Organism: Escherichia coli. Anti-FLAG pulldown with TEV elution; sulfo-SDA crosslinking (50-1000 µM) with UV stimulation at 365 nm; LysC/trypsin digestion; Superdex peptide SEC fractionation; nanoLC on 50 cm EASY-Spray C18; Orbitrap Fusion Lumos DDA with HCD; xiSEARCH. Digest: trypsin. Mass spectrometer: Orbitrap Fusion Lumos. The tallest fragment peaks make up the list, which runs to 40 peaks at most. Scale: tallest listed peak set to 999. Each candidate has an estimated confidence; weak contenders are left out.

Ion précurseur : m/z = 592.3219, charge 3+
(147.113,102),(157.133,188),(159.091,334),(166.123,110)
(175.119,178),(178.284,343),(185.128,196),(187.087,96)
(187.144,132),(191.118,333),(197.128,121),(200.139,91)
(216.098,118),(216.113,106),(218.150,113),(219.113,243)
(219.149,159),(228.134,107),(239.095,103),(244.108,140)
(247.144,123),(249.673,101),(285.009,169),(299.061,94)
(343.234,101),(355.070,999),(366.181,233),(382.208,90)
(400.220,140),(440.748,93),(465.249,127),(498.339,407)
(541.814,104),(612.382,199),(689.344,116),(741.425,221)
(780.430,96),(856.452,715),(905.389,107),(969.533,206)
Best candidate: AFFVVGNALDENPLIR, probability 99%
Molecular formula: C82H127N21O23
Calculated monoisotopic mass: 1773.9414 Da
Mass error: +1.4 ppm
Explained intensity: 38%
Cleavages seen: 9 of 15
From protein: Uncharacterized transcriptional regulator YjhU (yjhU, P39356)
Residues: 216-231
Observed mass: 1773.944 Da
Order not shown by the fragments: A1-F2, V5-A8, P13-I15
Explained peaks: 175.119 -> y1, 191.118 -> a2, 219.113 -> b2, 249.673 -> y4²⁺, 366.181 -> b3, 465.249 -> b4, 498.339 -> y4, 612.382 -> y5, 741.425 -> y6, 856.452 -> y7, 969.533 -> y8